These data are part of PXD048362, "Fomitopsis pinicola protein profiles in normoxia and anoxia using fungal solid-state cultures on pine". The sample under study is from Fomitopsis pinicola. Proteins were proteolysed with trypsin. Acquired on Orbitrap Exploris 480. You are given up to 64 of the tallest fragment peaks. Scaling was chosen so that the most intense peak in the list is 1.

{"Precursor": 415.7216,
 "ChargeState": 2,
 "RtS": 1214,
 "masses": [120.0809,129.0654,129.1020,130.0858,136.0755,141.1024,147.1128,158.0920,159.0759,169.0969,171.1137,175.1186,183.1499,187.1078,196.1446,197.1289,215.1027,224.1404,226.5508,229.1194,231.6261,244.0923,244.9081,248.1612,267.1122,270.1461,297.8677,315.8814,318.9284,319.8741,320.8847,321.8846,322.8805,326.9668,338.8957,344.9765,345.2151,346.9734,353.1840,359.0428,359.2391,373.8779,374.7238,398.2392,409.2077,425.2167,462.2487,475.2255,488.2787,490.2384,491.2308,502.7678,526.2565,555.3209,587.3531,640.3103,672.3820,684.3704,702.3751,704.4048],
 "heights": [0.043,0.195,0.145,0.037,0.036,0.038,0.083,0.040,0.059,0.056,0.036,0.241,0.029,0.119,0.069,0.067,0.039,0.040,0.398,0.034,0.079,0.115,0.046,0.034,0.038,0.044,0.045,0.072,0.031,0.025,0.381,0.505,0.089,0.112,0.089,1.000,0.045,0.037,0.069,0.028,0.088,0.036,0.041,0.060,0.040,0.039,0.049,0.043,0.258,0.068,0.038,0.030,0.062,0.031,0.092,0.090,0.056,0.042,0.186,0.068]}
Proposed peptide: GADVEIAR
Conf.: very high, 98%
Precursor mass error: -0.9 ppm; Cleavages seen: 5 of 7; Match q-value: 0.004; Protein match: ATPase V1/A1 complex subunit E (FOMPIDRAFT_132605, S8FIK9); Residues: 141-148; Neutral mass: 829.429 Da
What each peak is: y4 488.2787 | y1 175.1186 | b2 129.0654 | y6 702.3751 | b3 244.0923 | y5 587.3531 | y3 359.2391 | y6-H2O 684.3704 | y1-NH3 158.0920